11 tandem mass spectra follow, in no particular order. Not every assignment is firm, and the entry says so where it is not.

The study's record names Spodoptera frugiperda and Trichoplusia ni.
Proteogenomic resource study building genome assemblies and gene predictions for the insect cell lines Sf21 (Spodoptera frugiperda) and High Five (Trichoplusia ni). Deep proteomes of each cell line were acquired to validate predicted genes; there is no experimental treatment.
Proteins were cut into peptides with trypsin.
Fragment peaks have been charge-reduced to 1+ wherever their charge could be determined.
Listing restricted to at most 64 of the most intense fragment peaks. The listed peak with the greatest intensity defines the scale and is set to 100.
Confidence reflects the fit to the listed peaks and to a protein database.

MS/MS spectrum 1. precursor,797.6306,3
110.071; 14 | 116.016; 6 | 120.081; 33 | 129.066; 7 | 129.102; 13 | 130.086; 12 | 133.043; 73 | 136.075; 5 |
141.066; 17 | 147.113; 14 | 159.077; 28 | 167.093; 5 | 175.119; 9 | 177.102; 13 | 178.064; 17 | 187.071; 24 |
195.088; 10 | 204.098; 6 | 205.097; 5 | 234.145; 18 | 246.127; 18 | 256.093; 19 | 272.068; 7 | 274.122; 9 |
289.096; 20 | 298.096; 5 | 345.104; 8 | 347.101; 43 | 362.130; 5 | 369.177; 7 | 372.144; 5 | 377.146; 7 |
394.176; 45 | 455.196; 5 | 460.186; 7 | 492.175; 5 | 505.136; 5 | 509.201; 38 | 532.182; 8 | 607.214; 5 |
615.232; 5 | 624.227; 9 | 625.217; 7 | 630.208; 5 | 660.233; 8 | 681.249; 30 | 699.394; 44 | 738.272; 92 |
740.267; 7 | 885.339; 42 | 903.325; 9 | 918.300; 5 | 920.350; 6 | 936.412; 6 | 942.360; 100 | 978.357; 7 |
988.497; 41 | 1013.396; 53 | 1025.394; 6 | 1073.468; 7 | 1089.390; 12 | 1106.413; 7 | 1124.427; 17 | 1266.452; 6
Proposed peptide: GEC[Carbamidomethyl]LM[Oxidation]GHC[Carbamidomethyl]QC[Carbamidomethyl]QAGFGGDDC[Carbamidomethyl]SK with an M+1 precursor
Est. probability: 98%
Ions assigned: {"y1": 147.113, "y2": 234.145, "y3": 394.176, "y4": 509.201, "y5": 624.227, "y6": 681.249, "y7": 738.272, "y8": 885.339, "y9": 942.360, "y10": 1013.396, "b2": 187.071, "b3": 347.101, "b4": 460.186, "b5": 607.214, "b9": 1089.390, "b10++": 625.217, "y1-H2O": 129.102, "y1-NH3": 130.086, "y3-NH3": 377.146, "y4-NH3": 492.175, "y11-NH3": 1124.427, "b9-CH4SO": 1025.394, "a2": 159.077, "int. AG": 129.066, "int. GH-CO": 167.093, "int. GF-CO": 177.102, "int. GH": 195.088, "int. GF": 205.097, "int. C[Carbamidomethyl]L-CO": 246.127, "int. C[Carbamidomethyl]L": 274.122, "int. C[Carbamidomethyl]Q": 289.096, "int. HC[Carbamidomethyl]": 298.096, "int. GGDD": 345.104, "imm(H)": 110.071, "imm(F)": 120.081, "imm(C(cam))": 133.043}

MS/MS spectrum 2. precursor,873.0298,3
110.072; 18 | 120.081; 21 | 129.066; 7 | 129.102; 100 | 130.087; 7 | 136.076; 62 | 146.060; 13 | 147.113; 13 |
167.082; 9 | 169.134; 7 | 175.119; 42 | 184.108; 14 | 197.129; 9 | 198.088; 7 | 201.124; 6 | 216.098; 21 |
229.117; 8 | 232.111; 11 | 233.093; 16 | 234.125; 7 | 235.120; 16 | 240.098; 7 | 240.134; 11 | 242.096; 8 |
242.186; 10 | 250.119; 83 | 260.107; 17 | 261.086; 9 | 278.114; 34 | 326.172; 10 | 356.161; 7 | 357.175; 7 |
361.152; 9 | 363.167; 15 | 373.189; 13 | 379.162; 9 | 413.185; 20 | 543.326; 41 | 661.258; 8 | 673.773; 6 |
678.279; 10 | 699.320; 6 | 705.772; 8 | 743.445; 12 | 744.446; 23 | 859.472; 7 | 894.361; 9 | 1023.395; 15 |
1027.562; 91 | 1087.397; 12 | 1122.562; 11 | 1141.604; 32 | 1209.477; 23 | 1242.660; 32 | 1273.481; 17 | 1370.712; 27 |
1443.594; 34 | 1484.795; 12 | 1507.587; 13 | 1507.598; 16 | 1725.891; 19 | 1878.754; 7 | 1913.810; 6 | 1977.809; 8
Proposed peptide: NYTNFVEQNPHWETDW[Dioxidation]M[Oxidation]SDR
Est. probability: 35%
Ions assigned: {"y1": 175.119, "y8": 1087.397, "y9": 1273.481, "y10++": 705.772, "y11": 1507.587, "y14": 1878.754, "y15": 1977.809, "b2": 278.114, "b3": 379.162, "y7-CH4SO": 894.361, "y9-CH4SO": 1209.477, "y10-CH4SO++": 673.773, "y11-CH4SO": 1443.594, "y15-CH4SO": 1913.810, "b2-H2O": 260.107, "b2-NH3": 261.086, "b3-H2O": 361.152, "a2": 250.119, "int. VEQ": 357.175, "int. TNF": 363.167, "imm(H)": 110.072, "imm(F)": 120.081, "imm(Y)": 136.076}

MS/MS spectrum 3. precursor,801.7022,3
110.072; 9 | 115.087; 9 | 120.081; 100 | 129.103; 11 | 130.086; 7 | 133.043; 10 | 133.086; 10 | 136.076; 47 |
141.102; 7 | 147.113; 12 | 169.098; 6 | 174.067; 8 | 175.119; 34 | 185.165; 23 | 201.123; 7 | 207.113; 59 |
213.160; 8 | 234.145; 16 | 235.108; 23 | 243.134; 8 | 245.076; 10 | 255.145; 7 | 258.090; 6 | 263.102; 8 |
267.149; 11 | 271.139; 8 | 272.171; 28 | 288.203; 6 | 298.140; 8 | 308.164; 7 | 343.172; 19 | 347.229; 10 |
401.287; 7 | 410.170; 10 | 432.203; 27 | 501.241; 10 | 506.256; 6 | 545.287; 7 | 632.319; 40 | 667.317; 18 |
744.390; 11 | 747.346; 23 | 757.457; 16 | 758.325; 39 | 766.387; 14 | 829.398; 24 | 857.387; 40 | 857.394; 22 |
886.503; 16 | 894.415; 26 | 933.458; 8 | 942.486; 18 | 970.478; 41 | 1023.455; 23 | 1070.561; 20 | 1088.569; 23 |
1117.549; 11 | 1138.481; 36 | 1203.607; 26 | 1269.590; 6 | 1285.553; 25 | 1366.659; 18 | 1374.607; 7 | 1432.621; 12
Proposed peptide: ARN[Deamidated]SAPC[Carbamidomethyl]VIFFDEFDSLC[Carbamidomethyl]PR with an M+1 precursor
Est. probability: 90%
Source protein: Nuclear valosin-containing protein-like (LOC118267430, A0A2H1WAY0); Protein positions: 662-681
Ions assigned: {"y1": 175.119, "y2": 272.171, "y3": 432.203, "y4": 545.287, "y5": 632.319, "y6": 747.346, "y7": 894.415, "y8": 1023.455, "y9": 1138.481, "y10": 1285.553, "y11": 1432.621, "b3": 343.172, "b5": 501.241, "b7": 758.325, "b8": 857.394, "b9": 970.478, "b10": 1117.549, "y2-NH3": 255.145, "a8": 829.398, "a9": 942.486, "int. AP-CO": 141.102, "int. AP": 169.098, "int. VI-CO": 185.165, "int. SL": 201.123, "int. VI": 213.160, "int. FD-CO": 235.108, "int. DE": 245.076, "int. PC[Carbamidomethyl]": 258.090, "int. FD": 263.102, "int. FFD": 410.170, "imm(F)": 120.081, "imm(C(cam))": 133.043}

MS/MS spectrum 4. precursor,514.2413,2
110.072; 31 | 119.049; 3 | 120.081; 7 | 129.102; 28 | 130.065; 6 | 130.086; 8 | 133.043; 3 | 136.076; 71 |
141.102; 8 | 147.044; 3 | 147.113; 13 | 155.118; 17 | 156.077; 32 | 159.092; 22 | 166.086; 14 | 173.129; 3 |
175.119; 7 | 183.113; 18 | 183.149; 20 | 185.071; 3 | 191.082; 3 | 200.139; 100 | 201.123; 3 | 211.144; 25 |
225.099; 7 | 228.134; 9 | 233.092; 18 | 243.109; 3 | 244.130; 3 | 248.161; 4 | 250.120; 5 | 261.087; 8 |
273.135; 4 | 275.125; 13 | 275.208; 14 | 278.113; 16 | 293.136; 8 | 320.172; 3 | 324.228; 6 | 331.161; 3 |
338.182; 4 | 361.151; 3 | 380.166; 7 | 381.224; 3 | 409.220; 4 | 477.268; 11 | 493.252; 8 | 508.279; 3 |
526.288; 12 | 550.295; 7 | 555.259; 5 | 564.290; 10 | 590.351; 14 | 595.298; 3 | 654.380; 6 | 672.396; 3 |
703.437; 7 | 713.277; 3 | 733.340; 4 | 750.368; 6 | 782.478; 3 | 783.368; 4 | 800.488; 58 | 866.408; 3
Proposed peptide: YNWALSHH
Est. probability: 99%
Ions assigned: {"y1": 156.077, "y2": 293.136, "y3": 380.166, "y4": 493.252, "y5": 564.290, "y6": 750.368, "b2": 278.113, "y2-H2O": 275.125, "b2-NH3": 261.087, "a2": 250.120, "int. LSH-H2O": 320.172, "int. LSH": 338.182, "int. ALSH": 409.220, "imm(H)": 110.072, "imm(Y)": 136.076, "imm(W)": 159.092}

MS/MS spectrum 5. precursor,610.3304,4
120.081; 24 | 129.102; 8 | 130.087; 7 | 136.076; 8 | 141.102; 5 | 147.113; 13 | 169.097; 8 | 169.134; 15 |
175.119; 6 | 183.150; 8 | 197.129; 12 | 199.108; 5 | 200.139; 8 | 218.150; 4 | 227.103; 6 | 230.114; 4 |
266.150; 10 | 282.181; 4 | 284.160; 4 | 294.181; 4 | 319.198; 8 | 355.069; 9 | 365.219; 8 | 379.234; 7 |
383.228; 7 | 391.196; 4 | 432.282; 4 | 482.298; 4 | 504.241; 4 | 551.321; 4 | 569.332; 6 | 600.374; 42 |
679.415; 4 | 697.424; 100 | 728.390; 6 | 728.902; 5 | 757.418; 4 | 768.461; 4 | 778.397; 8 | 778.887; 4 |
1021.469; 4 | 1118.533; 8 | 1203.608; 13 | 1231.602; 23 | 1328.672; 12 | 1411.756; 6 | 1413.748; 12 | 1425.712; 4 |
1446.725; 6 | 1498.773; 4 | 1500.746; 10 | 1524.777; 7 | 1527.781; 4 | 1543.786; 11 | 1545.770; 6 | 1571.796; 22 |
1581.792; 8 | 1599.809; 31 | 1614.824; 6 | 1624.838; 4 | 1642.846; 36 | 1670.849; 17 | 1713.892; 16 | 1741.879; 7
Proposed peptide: VPVSVFQPEPLPLTGAAPPALTAK with a calcium ion in place of two protons (+37.947 Da); the site is not settled
Est. probability: 90%
Ions assigned: {"y1": 147.113, "y2": 218.150, "y3": 319.198, "y4": 432.282, "y6": 600.374, "y7": 697.424, "y8": 768.461, "b2": 197.129, "b4": 383.228, "b5": 482.298, "b7": 757.418, "b9": 1021.469, "b10": 1118.533, "b11": 1231.602, "b12": 1328.672, "b15": 1599.809, "b16": 1670.849, "b17": 1741.879, "y1-H2O": 129.102, "y1-NH3": 130.087, "y2-H2O": 200.139, "y7-H2O": 679.415, "b4-H2O": 365.219, "b14-H2O": 1524.777, "b15-H2O": 1581.792, "a2": 169.134, "a11": 1203.608, "a16": 1642.846, "a17": 1713.892, "int. AP-CO": 141.102, "int. AP": 169.097, "int. TGA": 230.114, "int. APP": 266.150, "int. PAL": 282.181, "int. PVS": 284.160, "int. PPAL": 379.234, "int. PPALTA": 551.321, "imm(F)": 120.081}

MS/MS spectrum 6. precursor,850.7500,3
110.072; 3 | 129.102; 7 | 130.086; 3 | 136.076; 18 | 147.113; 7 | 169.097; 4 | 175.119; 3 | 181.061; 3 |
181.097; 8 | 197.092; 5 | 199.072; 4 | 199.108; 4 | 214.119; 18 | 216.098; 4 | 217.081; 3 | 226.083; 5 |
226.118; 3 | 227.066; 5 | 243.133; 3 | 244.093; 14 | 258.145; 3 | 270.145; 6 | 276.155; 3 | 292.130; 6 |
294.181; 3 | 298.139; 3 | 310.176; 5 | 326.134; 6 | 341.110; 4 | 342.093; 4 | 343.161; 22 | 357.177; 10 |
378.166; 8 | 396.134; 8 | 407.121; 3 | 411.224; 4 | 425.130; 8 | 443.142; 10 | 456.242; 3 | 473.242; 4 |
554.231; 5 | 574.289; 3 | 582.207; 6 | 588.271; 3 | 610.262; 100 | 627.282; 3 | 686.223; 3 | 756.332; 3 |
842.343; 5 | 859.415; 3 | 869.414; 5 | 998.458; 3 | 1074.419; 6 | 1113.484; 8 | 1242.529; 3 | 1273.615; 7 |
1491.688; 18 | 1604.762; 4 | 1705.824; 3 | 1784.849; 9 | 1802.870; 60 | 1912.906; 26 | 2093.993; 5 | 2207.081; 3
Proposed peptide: VNELYQPTISMGSNRPQTEQEK with an M+1 precursor
Est. probability: 99%
Source protein: Neurofibromin isoform X1 (LOC118280223, A0A9R0E3Y2); Protein positions: 65-86
Ions assigned: {"y1": 147.113, "y2": 276.155, "y7": 859.415, "y11": 1273.615, "y13": 1491.688, "y14": 1604.762, "y15": 1705.824, "y16": 1802.870, "y18": 2093.993, "y19": 2207.081, "b2": 214.119, "b3": 343.161, "b4": 456.242, "y1-H2O": 129.102, "y1-NH3": 130.086, "y2-H2O": 258.145, "y16-H2O": 1784.849, "y17-H2O": 1912.906, "b2-NH3": 197.092, "b3-NH3": 326.134, "int. PT-H2O": 181.097, "int. PT": 199.108, "int. NE-CO": 216.098, "int. NE-H2O": 226.083, "int. QP": 226.118, "int. EL": 243.133, "int. NE": 244.093, "int. YQ": 292.130, "int. NEL": 357.177, "imm(Y)": 136.076}

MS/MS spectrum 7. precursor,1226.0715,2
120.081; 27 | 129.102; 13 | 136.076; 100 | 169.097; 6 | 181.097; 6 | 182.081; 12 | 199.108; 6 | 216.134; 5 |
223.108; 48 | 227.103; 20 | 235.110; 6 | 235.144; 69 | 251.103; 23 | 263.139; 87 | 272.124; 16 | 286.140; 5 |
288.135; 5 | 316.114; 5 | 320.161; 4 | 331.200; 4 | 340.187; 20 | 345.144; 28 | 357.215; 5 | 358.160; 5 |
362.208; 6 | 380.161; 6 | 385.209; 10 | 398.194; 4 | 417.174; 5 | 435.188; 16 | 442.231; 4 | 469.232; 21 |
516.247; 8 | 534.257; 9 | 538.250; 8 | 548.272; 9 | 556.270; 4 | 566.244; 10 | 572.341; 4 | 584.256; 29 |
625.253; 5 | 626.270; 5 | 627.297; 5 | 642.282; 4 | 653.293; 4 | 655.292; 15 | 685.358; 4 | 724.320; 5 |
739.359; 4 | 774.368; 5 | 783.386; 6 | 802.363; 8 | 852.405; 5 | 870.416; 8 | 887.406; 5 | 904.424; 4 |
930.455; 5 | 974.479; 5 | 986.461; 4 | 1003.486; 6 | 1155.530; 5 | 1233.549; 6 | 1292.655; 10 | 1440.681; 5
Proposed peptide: VYVGDLGNNASKPELEDAFSYY
Est. probability: 90%
Source protein: Serine/arginine-rich splicing factor 7 isoform X1 (LOC118265454, A0A9R0CZ01); Protein positions: 9-30
Ions assigned: {"y1": 182.081, "y2": 345.144, "b2": 263.139, "b3": 362.208, "b5": 534.257, "b10": 1003.486, "b5-H2O": 516.247, "b10-NH3": 986.461, "a2": 235.144, "int. PE-CO": 199.108, "int. SK": 216.134, "int. SY-CO": 223.108, "int. PE": 227.103, "int. FS": 235.110, "int. SY": 251.103, "int. VGD": 272.124, "int. GDL": 286.140, "int. EDA": 316.114, "int. YVG": 320.161, "int. PEL": 340.187, "int. LED": 358.160, "int. VGDL": 385.209, "int. YVGD": 435.188, "int. SKPE": 442.231, "int. PELE": 469.232, "int. PELED": 584.256, "int. PELEDA": 655.292, "imm(F)": 120.081, "imm(Y)": 136.076}

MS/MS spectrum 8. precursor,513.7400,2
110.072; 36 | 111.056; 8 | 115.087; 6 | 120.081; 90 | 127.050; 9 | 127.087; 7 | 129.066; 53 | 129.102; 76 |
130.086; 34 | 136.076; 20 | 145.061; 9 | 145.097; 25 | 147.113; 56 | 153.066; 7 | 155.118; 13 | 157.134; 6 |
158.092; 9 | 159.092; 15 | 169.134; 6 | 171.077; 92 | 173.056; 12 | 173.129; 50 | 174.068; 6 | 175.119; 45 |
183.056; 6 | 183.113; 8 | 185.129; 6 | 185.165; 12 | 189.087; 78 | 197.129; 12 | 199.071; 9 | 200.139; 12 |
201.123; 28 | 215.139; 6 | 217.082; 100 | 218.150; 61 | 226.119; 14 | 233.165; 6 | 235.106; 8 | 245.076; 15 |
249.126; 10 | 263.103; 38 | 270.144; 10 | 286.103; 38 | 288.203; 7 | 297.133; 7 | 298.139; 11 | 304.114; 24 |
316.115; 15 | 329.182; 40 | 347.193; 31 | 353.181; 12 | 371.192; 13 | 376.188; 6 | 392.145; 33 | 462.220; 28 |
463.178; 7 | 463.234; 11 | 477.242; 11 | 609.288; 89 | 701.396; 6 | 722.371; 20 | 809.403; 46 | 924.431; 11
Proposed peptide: TDSIFDEAK with an M+1 precursor
Est. probability: 90%
Source protein: SFRICE_012784 (SFRICE_012784, A0A2H1V5N1); Protein positions: 889-897
Ions assigned: {"y1": 147.113, "y2": 218.150, "y3": 347.193, "y4": 462.220, "y5": 609.288, "y6": 722.371, "y7": 809.403, "y8": 924.431, "b2": 217.082, "b3": 304.114, "y1-H2O": 129.102, "y1-NH3": 130.086, "y2-H2O": 200.139, "y2-NH3": 201.123, "y3-H2O": 329.182, "b2-H2O": 199.071, "b3-H2O": 286.103, "a2": 189.087, "int. FD-CO": 235.106, "int. DE": 245.076, "int. FD": 263.103, "int. DEA": 316.115, "int. IFD": 376.188, "int. FDE": 392.145, "imm(F)": 120.081}

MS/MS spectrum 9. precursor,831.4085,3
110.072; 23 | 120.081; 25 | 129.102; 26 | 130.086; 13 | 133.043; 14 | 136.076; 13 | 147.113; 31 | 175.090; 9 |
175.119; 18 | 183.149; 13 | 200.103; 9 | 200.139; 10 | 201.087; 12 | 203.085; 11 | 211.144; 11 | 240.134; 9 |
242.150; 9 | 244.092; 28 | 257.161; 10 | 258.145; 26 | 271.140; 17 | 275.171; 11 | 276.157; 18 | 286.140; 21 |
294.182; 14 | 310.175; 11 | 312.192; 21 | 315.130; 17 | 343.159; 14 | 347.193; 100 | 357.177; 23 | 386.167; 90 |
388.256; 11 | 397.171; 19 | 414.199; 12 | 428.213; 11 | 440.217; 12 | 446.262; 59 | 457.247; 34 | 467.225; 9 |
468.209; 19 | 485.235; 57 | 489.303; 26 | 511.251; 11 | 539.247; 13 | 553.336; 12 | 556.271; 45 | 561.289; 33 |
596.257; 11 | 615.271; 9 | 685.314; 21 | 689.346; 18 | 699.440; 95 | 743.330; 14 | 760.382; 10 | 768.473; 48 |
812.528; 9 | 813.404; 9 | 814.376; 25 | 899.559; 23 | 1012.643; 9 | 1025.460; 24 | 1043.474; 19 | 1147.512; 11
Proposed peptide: MAFQHQAGTAM[Oxidation]EC[Carbamidomethyl]LSIPITLQK with an M+1 precursor
Est. probability: 99%
Source protein: SFRICE_004963 (LOC118272989, A0A2H1V0G1); Protein positions: 4-25
Ions assigned: {"y1": 147.113, "y2": 275.171, "y3": 388.256, "y4": 489.303, "y6": 699.440, "y7": 812.528, "y8": 899.559, "y9": 1012.643, "b2": 203.085, "b5": 615.271, "b6": 743.330, "b10": 1043.474, "y1-H2O": 129.102, "y1-NH3": 130.086, "y2-H2O": 257.161, "y2-NH3": 258.145, "b10-H2O": 1025.460, "a2": 175.090, "int. PIT-H2O": 294.182, "int. PIT": 312.192, "int. PITLQ": 553.336, "imm(H)": 110.072, "imm(F)": 120.081, "imm(C(cam))": 133.043}

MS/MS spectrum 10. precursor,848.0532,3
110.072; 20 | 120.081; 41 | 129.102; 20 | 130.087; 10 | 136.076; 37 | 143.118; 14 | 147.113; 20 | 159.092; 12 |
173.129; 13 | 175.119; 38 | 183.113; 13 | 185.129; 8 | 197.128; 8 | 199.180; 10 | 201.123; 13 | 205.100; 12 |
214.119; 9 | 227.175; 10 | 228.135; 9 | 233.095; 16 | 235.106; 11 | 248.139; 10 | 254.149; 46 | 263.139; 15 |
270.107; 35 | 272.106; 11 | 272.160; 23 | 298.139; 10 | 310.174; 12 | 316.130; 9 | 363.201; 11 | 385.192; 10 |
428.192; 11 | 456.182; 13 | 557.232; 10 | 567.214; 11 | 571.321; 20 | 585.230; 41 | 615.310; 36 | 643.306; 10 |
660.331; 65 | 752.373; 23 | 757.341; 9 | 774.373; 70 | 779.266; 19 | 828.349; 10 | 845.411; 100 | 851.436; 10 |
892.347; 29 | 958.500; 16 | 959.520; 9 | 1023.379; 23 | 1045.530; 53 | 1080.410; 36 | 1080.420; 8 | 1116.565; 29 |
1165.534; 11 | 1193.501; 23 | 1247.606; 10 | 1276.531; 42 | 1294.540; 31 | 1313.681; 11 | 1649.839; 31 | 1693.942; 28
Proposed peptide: SEHDM[Oxidation]YLMGITMASLANPAETSR with an M+1 precursor
Est. probability: 98%
Ions assigned: {"y1": 175.119, "y3": 363.201, "y6": 660.331, "y7": 774.373, "y8": 845.411, "y9": 958.500, "y10": 1045.530, "y11": 1116.565, "y12": 1247.606, "b6": 779.266, "b7": 892.347, "b8": 1023.379, "b9": 1080.410, "b10": 1193.501, "b11": 1294.540, "y6-NH3": 643.306, "y7-NH3": 757.341, "y12-H2O++": 615.310, "b7-CH4SO": 828.349, "b11-H2O": 1276.531, "int. SL-CO": 173.129, "int. SL-H2O": 183.113, "int. LA": 185.129, "int. SL": 201.123, "int. TM-CO": 205.100, "int. TM": 233.095, "int. GIT-H2O": 254.149, "int. GIT": 272.160, "int. PAE": 298.139, "imm(H)": 110.072, "imm(Y)": 136.076}

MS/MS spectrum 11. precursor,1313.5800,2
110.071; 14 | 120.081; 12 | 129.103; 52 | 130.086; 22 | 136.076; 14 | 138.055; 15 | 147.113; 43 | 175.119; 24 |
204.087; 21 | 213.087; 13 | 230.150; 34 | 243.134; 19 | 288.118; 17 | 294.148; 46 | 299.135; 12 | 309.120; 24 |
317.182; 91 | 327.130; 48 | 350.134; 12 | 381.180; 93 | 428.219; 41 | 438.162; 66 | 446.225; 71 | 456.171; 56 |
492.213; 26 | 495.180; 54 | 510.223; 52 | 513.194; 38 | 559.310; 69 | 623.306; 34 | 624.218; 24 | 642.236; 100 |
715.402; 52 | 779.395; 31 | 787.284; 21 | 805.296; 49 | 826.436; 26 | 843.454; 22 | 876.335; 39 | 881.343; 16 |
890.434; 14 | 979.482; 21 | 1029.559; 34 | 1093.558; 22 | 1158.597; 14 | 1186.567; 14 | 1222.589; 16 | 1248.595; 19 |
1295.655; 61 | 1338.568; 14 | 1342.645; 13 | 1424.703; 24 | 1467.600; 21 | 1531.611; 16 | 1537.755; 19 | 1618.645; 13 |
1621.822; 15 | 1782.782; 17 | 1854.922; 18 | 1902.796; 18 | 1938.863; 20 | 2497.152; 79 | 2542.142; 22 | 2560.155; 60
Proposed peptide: QN[Deamidated]TEGEYAMLEHESVQGVIESM[Oxidation]K
Est. probability: 55%
Close rivals: Q[Deamidated]NTEGEYAMLEHESVQGVIESM[Oxidation]K, probability 20%; QNTEGEYAMLEHESVQGVIESM[Oxidation]K with an M+1 precursor, probability 10%
The extra dalton could be deamidation or an isotope peak.
Ions assigned (first sequence): {"y1": 147.113, "y2": 294.148, "y3": 381.180, "y4": 510.223, "y5": 623.306, "y7": 779.395, "y10": 1093.558, "y11": 1222.589, "y1-H2O": 129.103, "y1-NH3": 130.086, "y2-CH4SO": 230.150, "y3-CH4SO": 317.182, "y4-CH4SO": 446.225, "y4-H2O": 492.213, "y5-CH4SO": 559.310, "y7-CH4SO": 715.402, "y8-CH4SO": 843.454, "y8-NH3": 890.434, "y10-CH4SO": 1029.559, "y11-CH4SO": 1158.597, "y12-CH4SO": 1295.655, "y13-CH4SO": 1424.703, "b3-H2O": 327.130, "b4-H2O": 456.171, "b5-H2O": 513.194, "b6-H2O": 642.236, "b7-H2O": 805.296, "b8-H2O": 876.335, "int. TEG": 288.118, "int. GEY": 350.134, "imm(H)": 110.071, "imm(Y)": 136.076}